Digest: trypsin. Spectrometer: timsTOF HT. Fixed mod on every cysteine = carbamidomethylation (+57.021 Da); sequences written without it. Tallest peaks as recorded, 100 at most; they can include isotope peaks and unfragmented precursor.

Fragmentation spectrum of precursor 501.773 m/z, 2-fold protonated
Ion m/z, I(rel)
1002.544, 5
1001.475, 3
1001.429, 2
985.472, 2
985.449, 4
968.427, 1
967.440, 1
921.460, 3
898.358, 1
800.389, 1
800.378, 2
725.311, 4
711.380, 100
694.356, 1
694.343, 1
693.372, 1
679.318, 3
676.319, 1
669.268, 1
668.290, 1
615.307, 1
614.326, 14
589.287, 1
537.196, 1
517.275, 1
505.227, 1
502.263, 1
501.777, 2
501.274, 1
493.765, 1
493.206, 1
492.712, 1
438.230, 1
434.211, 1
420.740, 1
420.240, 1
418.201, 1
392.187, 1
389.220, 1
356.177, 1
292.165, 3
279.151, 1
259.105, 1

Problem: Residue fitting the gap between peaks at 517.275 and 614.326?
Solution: A difference of 97.051 is observed; it matches proline (P), residue mass 97.053.

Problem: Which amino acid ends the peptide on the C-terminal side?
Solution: The residue is arginine (R).

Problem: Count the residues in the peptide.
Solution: 8 residues.

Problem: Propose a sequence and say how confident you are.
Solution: YKPPVNER (confidence 99%)

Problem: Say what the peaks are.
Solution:
- 711.380: y6
- 614.326: y5
- 292.165: b2
- 694.356: y6-17
- 693.372: y6-18
- 418.201: y3
- 420.240: y7^2
- 517.275: y4
- 389.220: b3

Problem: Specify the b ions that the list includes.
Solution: b2 and b3.

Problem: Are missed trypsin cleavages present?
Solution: Zero.

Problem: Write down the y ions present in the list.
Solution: y3, y4, y5, y6 and y7.